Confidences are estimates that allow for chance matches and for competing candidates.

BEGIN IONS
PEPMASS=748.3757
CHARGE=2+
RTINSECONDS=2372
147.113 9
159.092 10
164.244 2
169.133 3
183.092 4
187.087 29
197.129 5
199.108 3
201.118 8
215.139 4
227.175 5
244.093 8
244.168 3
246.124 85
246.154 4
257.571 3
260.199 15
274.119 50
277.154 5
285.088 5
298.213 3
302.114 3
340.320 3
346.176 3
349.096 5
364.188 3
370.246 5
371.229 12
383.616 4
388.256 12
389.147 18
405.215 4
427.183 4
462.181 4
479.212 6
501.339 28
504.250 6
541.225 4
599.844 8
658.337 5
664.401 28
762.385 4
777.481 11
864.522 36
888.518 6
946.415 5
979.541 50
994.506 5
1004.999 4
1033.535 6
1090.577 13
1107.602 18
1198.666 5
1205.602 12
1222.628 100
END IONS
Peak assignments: 147.113 y1; 260.199 y2; 388.256 y3; 501.339 y4; 664.401 y5; 777.481 y6; 864.522 y7; 979.541 y8; 1107.602 y9; 1222.628 y10; 274.119 b2; 389.147 b3; 370.246 y3-H2O; 371.229 y3-NH3; 1090.577 y9-NH3; 1205.602 y10-NH3; 246.124 a2; 244.093 int(DQ); 277.154 int(LY); 302.114 int(WD); 346.176 int(SLY-H2O); 364.188 int(SLY); 405.215 int(YLQ); 479.212 int(DSLY); 159.092 immonium W
Proposed peptide: SWDQDSLYLQLK
Confidence: firm, 99%
Elemental formula: C68H102N16O22 | Theoretical neutral mass: 1494.7355 Da | Share of listed intensity explained: 77% | Bonds covered: 10 of 11 | Protein match: Probable alpha,alpha-trehalose-phosphate synthase [UDP-forming] 7 (TPS7, Q9LMI0) | Organism: Arabidopsis thaliana | Precursor neutral mass: 1494.737 Da | Order not fixed by the main ion series: S1-W2

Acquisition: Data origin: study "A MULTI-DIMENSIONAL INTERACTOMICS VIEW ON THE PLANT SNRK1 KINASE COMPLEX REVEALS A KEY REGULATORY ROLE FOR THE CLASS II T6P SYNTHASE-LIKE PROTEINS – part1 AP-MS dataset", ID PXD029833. organism=Arabidopsis thaliana. Protease: trypsin.